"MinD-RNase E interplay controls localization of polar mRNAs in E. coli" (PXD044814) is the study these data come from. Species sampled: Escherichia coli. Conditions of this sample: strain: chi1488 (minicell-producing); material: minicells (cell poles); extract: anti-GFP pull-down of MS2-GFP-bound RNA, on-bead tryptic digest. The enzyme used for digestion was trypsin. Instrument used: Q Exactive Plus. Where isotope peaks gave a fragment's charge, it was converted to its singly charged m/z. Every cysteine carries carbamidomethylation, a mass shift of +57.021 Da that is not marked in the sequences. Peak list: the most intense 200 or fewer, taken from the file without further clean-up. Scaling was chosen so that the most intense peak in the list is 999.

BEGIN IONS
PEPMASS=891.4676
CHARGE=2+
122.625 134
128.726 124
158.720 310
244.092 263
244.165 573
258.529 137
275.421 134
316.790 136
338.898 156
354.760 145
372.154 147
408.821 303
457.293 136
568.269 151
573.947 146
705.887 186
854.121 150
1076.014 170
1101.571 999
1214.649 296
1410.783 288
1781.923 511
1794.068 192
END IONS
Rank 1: GGEAGPVIDITNEATLPK [0.90]
Chemical formula: C77H128N20O28; Monoisotopic mass: 1780.9207 Da; Error: -0.0 ppm; Bond coverage: 5 of 17; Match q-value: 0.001; Protein match: Phenylalanine--tRNA ligase beta subunit (pheT, Q8XE32); Location: 385-402; Organism: Escherichia coli; Observed mass: 1780.921 Da; Cleavage: one end was not made by the enzyme; Order not shown by the fragments: G1-E3, A4-G5, P6-V7, D9-L16, P17-K18
Fragment annotation: b3 (244.092) | y2 (244.165) | b5 (372.154) | b7 (568.269) | y13^2 (705.887) | y10 (1101.571) | y11 (1214.649) | y13 (1410.783) | parent (1781.923)